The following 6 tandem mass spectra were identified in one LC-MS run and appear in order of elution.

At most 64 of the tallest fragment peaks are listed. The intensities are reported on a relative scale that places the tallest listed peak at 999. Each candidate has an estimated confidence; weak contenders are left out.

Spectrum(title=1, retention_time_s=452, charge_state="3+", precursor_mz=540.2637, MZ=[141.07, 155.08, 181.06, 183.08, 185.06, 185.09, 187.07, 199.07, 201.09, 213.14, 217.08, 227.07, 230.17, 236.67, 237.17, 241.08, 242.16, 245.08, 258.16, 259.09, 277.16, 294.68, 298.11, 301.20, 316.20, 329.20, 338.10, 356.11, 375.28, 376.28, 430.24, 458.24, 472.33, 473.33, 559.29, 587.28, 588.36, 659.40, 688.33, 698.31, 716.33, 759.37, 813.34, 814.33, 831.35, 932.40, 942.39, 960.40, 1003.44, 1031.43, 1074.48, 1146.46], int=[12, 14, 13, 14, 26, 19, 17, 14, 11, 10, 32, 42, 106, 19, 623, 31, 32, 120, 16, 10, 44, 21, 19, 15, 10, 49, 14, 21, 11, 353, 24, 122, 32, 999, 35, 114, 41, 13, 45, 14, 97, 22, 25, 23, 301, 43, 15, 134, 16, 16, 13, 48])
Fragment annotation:
183.08,internal-AE-H2O
187.07,internal-AD
201.09,internal-AE
217.08,internal-ED-CO
227.07,internal-ED-H2O
230.17,tag ion
237.17,y2^2
241.08,internal-EE-H2O
245.08,internal-ED
258.16,b2
259.09,internal-EE
294.68,y3^2
301.20,a3
329.20,b3
376.28,y1
430.24,a4
458.24,b4
473.33,y2
559.29,a5
587.28,b5
588.36,y3
659.40,y4
688.33,a6
698.31,b6-H2O
716.33,b6
813.34,b7-H2O
814.33,b7-NH3
831.35,b7
932.40,a8
942.39,b8-H2O
960.40,b8
1003.44,a9
1031.43,b9
1146.46,b10
Best candidate: RTAEEEDEADPK[+229.1629]
Match confidence: 0.99
Molecular formula: C63[13C]4H108N17[15N]O28
Monoisotopic mass: 1617.7685 Da
Intensity explained: 91%
Protein match: Parathymosin (Ptms, Q9D0J8)
Neutral mass: 1617.769 Da

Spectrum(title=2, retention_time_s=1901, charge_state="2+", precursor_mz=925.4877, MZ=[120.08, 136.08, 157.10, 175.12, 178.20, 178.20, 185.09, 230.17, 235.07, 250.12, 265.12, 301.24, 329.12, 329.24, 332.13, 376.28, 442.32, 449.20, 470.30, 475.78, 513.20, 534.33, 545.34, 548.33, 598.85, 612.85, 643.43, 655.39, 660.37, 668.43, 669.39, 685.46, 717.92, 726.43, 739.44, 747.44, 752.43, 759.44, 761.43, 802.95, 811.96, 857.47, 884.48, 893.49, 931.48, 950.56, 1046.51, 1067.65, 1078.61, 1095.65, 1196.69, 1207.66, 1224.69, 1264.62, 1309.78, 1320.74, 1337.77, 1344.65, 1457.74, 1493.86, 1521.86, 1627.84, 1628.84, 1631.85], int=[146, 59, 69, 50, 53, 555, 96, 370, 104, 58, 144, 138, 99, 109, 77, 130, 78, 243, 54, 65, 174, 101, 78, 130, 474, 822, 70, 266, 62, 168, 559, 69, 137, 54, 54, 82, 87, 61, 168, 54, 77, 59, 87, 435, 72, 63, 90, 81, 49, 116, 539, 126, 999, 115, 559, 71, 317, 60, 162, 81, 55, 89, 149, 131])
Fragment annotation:
136.08,imm(Y)
157.10,internal-PS-CO
185.09,internal-PS
230.17,tag ion
235.07,internal-SM[+15.9949]
265.12,y2-CH4SO
301.24,a1
329.12,y2
329.24,b1
332.13,internal-PSM[+15.9949]
442.32,b2
449.20,y4-CH4SO
475.78,b7-NH3^2
513.20,y4
548.33,b8^2
612.85,b9^2
668.43,b4-NH3
669.39,b10^2
685.46,b4
717.92,b11^2
752.43,b12-H2O^2
761.43,b12^2
893.49,parent-CH4SO^2
950.56,b7-NH3
1067.65,a8
1078.61,b8-NH3
1095.65,b8
1196.69,a9
1207.66,b9-NH3
1224.69,b9
1309.78,a10
1320.74,b10-NH3
1337.77,b10
1344.65,y12-CH4SO
1457.74,y13-CH4SO
1493.86,a12
1521.86,b12
Best candidate: [+229.1629]-VLSRPNAQELPSM[+15.9949]Y
Match confidence: 0.99
Molecular formula: C78[13C]4H133N20[15N]O25S
Monoisotopic mass: 1848.9607 Da
Intensity explained: 70%
Protein match: Prohibitin-2 (Phb2, O35129)
Neutral mass: 1848.961 Da

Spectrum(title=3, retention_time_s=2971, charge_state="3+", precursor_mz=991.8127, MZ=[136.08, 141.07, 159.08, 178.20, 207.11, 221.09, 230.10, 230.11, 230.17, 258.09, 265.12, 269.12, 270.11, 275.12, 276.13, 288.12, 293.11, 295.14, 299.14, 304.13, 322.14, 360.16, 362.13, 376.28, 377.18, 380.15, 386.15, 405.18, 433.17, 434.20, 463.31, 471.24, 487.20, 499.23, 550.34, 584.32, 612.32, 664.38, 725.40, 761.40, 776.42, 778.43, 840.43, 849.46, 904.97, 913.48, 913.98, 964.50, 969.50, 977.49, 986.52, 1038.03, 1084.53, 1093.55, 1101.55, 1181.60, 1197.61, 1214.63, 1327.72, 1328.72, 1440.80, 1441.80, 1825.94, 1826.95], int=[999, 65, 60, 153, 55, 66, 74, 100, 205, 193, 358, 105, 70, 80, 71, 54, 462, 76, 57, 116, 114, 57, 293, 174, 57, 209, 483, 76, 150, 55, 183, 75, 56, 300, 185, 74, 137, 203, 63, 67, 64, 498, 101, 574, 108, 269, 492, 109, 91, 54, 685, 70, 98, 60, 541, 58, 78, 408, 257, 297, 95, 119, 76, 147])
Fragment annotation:
136.08,imm(Y)
141.07,internal-SA-H2O
159.08,internal-SA
221.09,internal-YG
230.10,internal-PC[+57.0215]-CO
230.11,internal-TQ
230.17,tag ion
258.09,internal-PC[+57.0215]
265.12,a2
270.11,internal-ESA-H2O
276.13,internal-QF
288.12,internal-ESA
293.11,b2
304.13,internal-SAY-H2O
322.14,internal-SAY
362.13,b3-H2O
376.28,y1
377.18,internal-TQF
380.15,b3
386.15,internal-PC[+57.0215]Q
433.17,b4-H2O
434.20,internal-GTQF
463.31,y2
487.20,internal-TPC[+57.0215]Q
499.23,internal-PC[+57.0215]QL
550.34,y3
612.32,internal-PC[+57.0215]QLL
664.38,y4
725.40,internal-PC[+57.0215]QLLL
761.40,y5-NH3
776.42,y12-NH3^2
778.43,y5
849.46,y6
904.97,y14-NH3^2
913.48,y14^2
913.98,y14^2+i
969.50,y7-NH3
986.52,y7
1084.53,y8-NH3
1101.55,y8
1197.61,y9-NH3
1214.63,y9
1327.72,y10
1328.72,y10+i
1440.80,y11
1441.80,y11+i
1825.94,y14
1826.95,y14+i
Best candidate: YESAYGTQFTPC[+57.0215]QLLLDHANNSSK[+229.1629]
Match confidence: 0.99
Molecular formula: C127[13C]4H198N33[15N]O43S
Monoisotopic mass: 2972.4177 Da
Intensity explained: 89%
Protein match: Trifunctional enzyme subunit alpha, mitochondrial (Hadha, Q8BMS1)
Neutral mass: 2972.416 Da

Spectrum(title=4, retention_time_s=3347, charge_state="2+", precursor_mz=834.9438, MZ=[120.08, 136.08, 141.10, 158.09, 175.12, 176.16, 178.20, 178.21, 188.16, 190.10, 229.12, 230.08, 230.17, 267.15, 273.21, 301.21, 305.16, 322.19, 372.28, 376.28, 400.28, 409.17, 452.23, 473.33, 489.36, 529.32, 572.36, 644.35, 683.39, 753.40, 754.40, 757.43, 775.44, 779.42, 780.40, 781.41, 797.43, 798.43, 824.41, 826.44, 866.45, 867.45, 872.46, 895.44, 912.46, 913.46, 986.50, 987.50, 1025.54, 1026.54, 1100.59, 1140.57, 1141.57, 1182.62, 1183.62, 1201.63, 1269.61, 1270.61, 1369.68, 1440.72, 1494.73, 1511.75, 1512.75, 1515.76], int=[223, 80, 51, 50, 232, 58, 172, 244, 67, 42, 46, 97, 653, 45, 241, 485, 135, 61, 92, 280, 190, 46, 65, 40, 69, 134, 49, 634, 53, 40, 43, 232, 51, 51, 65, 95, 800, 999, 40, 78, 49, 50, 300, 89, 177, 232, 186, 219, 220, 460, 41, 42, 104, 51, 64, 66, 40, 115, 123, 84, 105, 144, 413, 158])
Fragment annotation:
120.08,imm(F)
158.09,y1-NH3
175.12,y1
229.12,internal-VE
230.08,internal-N[+0.9840]N
230.17,tag ion
273.21,a1
301.21,b1
305.16,y2-NH3
322.19,y2
372.28,a2
400.28,b2
452.23,y3-NH3
529.32,b3
644.35,b4
683.39,y5
757.43,b5
779.42,y6-H2O
780.40,y6-NH3
797.43,y6
872.46,b6
895.44,y7-NH3
912.46,y7
986.50,b7
987.50,b7+i
1025.54,y8
1140.57,y9
1182.62,b9-H2O
1183.62,b9-H2O+i
1269.61,y10
Best candidate: [+229.1629]-AVEDLN[+0.9840]NLTFFR
Match confidence: 0.99
Molecular formula: C73[13C]4H118N17[15N]O23
Monoisotopic mass: 1667.8722 Da
Intensity explained: 56%
Protein match: Cytochrome P450 4A14 (Cyp4a14, O35728)
Neutral mass: 1667.873 Da

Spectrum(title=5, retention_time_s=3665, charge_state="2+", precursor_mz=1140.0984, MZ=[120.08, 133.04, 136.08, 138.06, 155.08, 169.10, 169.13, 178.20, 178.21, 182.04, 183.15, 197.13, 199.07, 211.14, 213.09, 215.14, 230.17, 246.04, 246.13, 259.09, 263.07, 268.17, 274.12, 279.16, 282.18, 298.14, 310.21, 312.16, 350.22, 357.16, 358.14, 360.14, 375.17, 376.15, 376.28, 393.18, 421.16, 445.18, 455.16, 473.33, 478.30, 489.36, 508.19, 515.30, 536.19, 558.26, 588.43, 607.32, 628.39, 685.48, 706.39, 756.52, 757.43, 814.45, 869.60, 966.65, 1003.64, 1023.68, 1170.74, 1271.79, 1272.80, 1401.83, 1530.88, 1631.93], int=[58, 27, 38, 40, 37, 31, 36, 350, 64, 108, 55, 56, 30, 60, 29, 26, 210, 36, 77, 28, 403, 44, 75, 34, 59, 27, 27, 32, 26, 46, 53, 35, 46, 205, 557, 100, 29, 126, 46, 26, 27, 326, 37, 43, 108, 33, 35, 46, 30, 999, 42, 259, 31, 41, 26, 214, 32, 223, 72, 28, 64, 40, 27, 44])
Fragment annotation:
120.08,imm(F)
133.04,imm(C(cam))
155.08,internal-GP
169.10,internal-AP
169.13,internal-PV-CO
183.15,internal-PL-CO
197.13,internal-PV
199.07,b2-CH4SO
211.14,internal-PL
215.14,internal-IT
230.17,tag ion
246.13,internal-LC[+57.0215]-CO
259.09,internal-EE
263.07,b2
268.17,internal-GPL
274.12,internal-LC[+57.0215]
282.18,internal-PLA
310.21,internal-PVI
312.16,b3-CH4SO
357.16,internal-C[+57.0215]IT-H2O
358.14,b3-H2O
360.14,internal-TEE
375.17,internal-C[+57.0215]IT
376.15,b3
376.28,y1
421.16,internal-M[+15.9949]LC[+57.0215]
478.30,internal-PLAPV
489.36,y2
508.19,a4
536.19,b4
588.43,y3
685.48,y4
756.52,y5
869.60,y6
966.65,y7
1023.68,y8
1170.74,y9
1271.79,y10
Best candidate: DM[+15.9949]LC[+57.0215]ITEETFGPLAPVIK[+229.1629]
Match confidence: 0.99
Molecular formula: C99[13C]4H168N21[15N]O31S2
Monoisotopic mass: 2278.1792 Da
Intensity explained: 76%
Protein match: Succinate-semialdehyde dehydrogenase, mitochondrial (Aldh5a1, Q8BWF0)
Neutral mass: 2278.182 Da

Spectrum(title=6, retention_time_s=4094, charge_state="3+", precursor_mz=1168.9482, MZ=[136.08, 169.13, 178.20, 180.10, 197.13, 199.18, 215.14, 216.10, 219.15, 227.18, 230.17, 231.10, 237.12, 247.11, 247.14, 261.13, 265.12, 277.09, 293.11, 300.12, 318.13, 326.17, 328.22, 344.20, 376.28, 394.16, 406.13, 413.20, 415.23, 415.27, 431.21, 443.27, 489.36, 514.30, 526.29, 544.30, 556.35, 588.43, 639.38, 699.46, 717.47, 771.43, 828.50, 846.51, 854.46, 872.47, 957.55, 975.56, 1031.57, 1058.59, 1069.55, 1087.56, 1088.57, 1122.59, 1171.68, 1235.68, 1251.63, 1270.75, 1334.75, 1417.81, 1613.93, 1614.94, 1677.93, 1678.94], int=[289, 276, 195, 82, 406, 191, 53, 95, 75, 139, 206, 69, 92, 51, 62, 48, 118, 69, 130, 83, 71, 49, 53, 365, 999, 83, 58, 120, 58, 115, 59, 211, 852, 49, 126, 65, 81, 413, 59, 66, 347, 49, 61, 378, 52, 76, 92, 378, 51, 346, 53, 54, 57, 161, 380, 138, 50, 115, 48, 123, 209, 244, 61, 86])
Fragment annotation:
136.08,imm(Y)
169.13,internal-PV-CO
197.13,internal-PV
199.18,a2
215.14,internal-IT
216.10,internal-NT
219.15,internal-VF-CO
227.18,b2
230.17,tag ion
231.10,internal-TE
237.12,internal-YT-CO
247.11,internal-YT-H2O
247.14,internal-VF
261.13,internal-LM[+15.9949]
265.12,internal-YT
277.09,internal-M[+15.9949]E
293.11,internal-YE
300.12,internal-TES-H2O
318.13,internal-TES
328.22,b3
344.20,internal-PVF
376.28,y1
394.16,internal-TYE
406.13,internal-M[+15.9949]EE
415.23,internal-APVF
431.21,internal-ITES
443.27,internal-PVFV
489.36,y2
526.29,b5-H2O
544.30,b5
556.35,internal-PVFVL
588.43,y3
639.38,b6-H2O
699.46,y4-H2O
717.47,y4
771.43,b7
828.50,y5-H2O
846.51,y5
854.46,b8-H2O
872.47,b8
957.55,y6-H2O
975.56,y6
1058.59,y7-CH4SO
1069.55,b10-H2O
1087.56,b10
1088.57,b10+i
1122.59,y7
1171.68,y8-CH4SO
1235.68,y8
1270.75,y9-CH4SO
1334.75,y9
1417.81,y10-CH4SO
1613.93,y12-CH4SO
1614.94,y12-CH4SO+i
1677.93,y12
1678.94,y12+i
Best candidate: IITESLNTSQYTYEIAPVFVLM[+15.9949]EEEVLK[+229.1629]
Match confidence: 0.99
Molecular formula: C157[13C]4H255N32[15N]O51S
Monoisotopic mass: 3503.8200 Da
Intensity explained: 93%
Protein match: Cysteine sulfinic acid decarboxylase (Csad, Q9DBE0)
Neutral mass: 3503.823 Da

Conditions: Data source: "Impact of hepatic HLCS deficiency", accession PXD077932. The sample was prepared from Mus musculus. The sample: run type: fraction series; material: liver; genotype: Hlcs floxed; time: 24 h fasted; tmt mix: eGFP-injected control and iCre-injected Hlcs liver knockout; fraction: 1. Cleavage enzyme: trypsin. Instrument and fragmentation method: Orbitrap Fusion Lumos, HCD.